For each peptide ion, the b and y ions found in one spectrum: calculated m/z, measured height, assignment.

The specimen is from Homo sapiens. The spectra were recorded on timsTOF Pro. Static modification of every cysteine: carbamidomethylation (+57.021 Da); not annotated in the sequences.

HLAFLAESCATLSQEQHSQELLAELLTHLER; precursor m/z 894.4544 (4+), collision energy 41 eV
mz[251.150] = 73 "b2"
mz[277.656] = 78 "y4^2"
mz[304.162] = 27 "y2"
mz[322.187] = 31 "b3"
mz[328.180] = 38 "y5^2"
mz[384.722] = 41 "y6^2"
mz[391.713] = 42 "b7^2"
mz[417.246] = 100 "y3"
mz[435.229] = 29 "b8^2"
mz[441.264] = 36 "y7^2"
mz[469.256] = 34 "b4"
mz[505.785] = 79 "y8^2"
mz[515.245] = 38 "b9^2"
mz[541.304] = 50 "y9^2"
mz[550.763] = 30 "b10^2"
mz[554.305] = 66 "y4"
mz[582.340] = 62 "b5"
mz[597.846] = 40 "y10^2"
mz[601.287] = 29 "b11^2"
mz[653.377] = 38 "b6"
mz[654.388] = 22 "y11^2"
mz[655.352] = 65 "y5"
mz[701.345] = 32 "b13^2"
mz[718.909] = 30 "y12^2"
mz[765.375] = 41 "b14^2"
mz[768.436] = 45 "y6"
mz[782.420] = 54 "b7"
mz[782.938] = 16 "y13^2"
mz[826.454] = 35 "y14^2"
mz[869.452] = 27 "b8"
mz[881.520] = 47 "y7"
mz[893.925] = 6 "b16^2"
mz[894.984] = 38 "y15^2"
mz[959.013] = 22 "y16^2"
mz[962.455] = 26 "b17^2"
mz[1010.563] = 23 "y8"
mz[1023.534] = 42 "y17^2"
mz[1029.482] = 29 "b9"
mz[1081.600] = 13 "y9"
mz[1087.564] = 29 "y18^2"
mz[1100.519] = 35 "b10"
mz[1131.080] = 57 "y19^2"
mz[1134.521] = 47 "b20^2"
mz[1191.063] = 42 "b21^2"
mz[1194.684] = 23 "y10"
mz[1201.567] = 7 "b11"
mz[1238.146] = 39 "y21^2"
mz[1247.605] = 14 "b22^2"
mz[1273.664] = 23 "y22^2"
mz[1283.124] = 18 "b23^2"
mz[1347.645] = 15 "b24^2"
mz[1397.195] = 17 "y24^2"
mz[1553.777] = 35 "y27^2"

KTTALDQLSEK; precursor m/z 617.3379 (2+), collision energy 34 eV
mz[276.155] = 89 "y2"
mz[363.187] = 48 "y3"
mz[476.271] = 29 "y4"
mz[515.319] = 37 "b5"
mz[604.330] = 30 "y5"
mz[630.346] = 78 "b6"
mz[719.357] = 62 "y6"
mz[758.404] = 13 "b7"
mz[832.441] = 95 "y7"
mz[871.488] = 75 "b8"
mz[903.478] = 100 "y8"
mz[958.520] = 27 "b9"
mz[1004.526] = 51 "y9"
mz[1087.563] = 25 "b10"
mz[1105.573] = 42 "y10"

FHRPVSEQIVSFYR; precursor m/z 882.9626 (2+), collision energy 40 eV
mz[285.135] = 100 "b2"
mz[338.182] = 96 "y2"
mz[441.236] = 66 "b3"
mz[538.288] = 79 "b4"
mz[572.283] = 13 "y4"
mz[671.351] = 82 "y5"
mz[853.432] = 78 "b7"
mz[912.494] = 13 "y7"
mz[981.490] = 26 "b8"
mz[1094.574] = 53 "b9"
mz[1128.568] = 75 "y9"
mz[1193.643] = 29 "b10"
mz[1227.637] = 49 "y10"
mz[1324.690] = 99 "y11"

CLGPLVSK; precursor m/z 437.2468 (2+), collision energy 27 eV
mz[234.145] = 13 "y2"
mz[274.122] = 15 "b2"
mz[331.143] = 17 "b3"
mz[333.213] = 16 "y3"
mz[446.297] = 10 "y4"
mz[541.280] = 21 "b5"
mz[543.350] = 20 "y5"
mz[600.372] = 100 "y6"
mz[640.349] = 5 "b6"
mz[713.456] = 18 "y7"
mz[727.381] = 11 "b7"